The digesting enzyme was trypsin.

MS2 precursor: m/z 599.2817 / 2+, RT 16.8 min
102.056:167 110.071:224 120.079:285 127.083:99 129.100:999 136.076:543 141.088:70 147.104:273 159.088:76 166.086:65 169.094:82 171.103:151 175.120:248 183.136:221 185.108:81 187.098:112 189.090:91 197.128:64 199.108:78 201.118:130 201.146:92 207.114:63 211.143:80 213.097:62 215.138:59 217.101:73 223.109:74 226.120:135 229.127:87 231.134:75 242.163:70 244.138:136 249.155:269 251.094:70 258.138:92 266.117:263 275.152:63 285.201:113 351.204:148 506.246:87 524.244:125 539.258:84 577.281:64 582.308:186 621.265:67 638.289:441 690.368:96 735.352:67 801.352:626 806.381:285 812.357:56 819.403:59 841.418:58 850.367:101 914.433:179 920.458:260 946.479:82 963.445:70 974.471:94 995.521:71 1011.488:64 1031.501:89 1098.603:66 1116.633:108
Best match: EGPLYNYADR, probability 99%
Calculated monoisotopic mass: 1196.5462 Da; Precursor error: +2.2 ppm; Explained intensity: 29%; Backbone bonds with an ion: 6 of 9; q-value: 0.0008; Precursor neutral mass: 1196.549 Da; Residues whose order the peaks leave open: E1-G2, Y7-D9
Labelled peaks:
a1 102.056
immonium Y 136.076
y1 175.120
b3-H2O 266.117
y8++ 506.246
y4 524.244
y5-NH3 621.265
y5 638.289
y6 801.352
y7 914.433
y8 1011.488